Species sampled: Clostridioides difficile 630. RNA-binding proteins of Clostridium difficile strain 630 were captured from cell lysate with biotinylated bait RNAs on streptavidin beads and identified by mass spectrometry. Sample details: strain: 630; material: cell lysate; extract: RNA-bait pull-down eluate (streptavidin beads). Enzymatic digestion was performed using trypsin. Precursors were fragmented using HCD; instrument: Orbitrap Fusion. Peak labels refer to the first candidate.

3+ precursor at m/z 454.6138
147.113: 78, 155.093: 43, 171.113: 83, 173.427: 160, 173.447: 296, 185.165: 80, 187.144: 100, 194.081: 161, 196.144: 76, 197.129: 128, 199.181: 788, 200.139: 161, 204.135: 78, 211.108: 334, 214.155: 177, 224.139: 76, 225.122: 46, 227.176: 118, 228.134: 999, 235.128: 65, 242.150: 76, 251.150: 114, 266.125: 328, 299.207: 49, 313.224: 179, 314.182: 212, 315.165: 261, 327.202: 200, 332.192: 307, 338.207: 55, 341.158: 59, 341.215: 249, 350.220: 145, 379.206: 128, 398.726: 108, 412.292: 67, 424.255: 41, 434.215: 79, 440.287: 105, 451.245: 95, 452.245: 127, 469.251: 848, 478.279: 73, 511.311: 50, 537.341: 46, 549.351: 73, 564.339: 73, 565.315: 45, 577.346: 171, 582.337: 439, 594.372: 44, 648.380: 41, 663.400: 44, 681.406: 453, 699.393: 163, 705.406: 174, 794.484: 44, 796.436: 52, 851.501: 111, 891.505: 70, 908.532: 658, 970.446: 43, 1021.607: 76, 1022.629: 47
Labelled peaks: 147.113 is y1 | 204.135 is y2 | 332.192 is y3 | 469.251 is y4 | 235.128 is y4(2+) | 582.337 is y5 | 681.406 is y6 | 794.484 is y7 | 851.501 is y8 | 908.532 is y9 | 1021.607 is y10 | 511.311 is y10(2+) | 228.134 is b2 | 341.215 is b3 | 314.182 is y3-H2O | 315.165 is y3-NH3 | 565.315 is y5-NH3 | 891.505 is y9-NH3 | 211.108 is b2-NH3 | 200.139 is a2 | 313.224 is a3 | 171.113 is internal IG | 199.181 is internal LI-CO | 214.155 is internal QL-CO | 227.176 is internal LI | 242.150 is internal QL | 251.150 is internal IH | 266.125 is internal HQ | 327.202 is internal GGIV | 350.220 is internal VIH | 379.206 is internal IHQ | 478.279 is internal VIHQ
Best hit: VQLIGGIVIHQGK (low, 50%); else VQLIGGIVLHQGK (low, 50%)
The I/L forms fit the peaks equally well.